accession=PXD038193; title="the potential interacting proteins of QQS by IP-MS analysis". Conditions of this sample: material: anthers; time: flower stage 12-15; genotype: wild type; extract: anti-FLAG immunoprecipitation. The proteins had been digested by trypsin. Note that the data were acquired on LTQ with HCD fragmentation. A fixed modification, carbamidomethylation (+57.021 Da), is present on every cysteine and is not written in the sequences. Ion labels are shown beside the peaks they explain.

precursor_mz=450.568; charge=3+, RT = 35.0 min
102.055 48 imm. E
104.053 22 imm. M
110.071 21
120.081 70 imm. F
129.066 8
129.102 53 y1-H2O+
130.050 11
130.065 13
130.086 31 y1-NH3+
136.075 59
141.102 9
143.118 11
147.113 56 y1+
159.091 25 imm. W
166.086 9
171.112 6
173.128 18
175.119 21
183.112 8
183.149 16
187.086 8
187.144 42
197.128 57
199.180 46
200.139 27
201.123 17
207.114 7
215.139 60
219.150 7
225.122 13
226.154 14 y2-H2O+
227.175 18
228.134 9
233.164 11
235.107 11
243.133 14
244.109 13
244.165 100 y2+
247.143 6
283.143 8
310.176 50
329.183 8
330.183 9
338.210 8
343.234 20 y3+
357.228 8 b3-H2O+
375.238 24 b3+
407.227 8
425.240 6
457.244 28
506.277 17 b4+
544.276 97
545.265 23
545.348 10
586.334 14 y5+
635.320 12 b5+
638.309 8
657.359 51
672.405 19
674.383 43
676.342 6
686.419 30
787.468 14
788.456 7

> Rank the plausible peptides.
KFVMEEGWVPK
P(correct): 0.99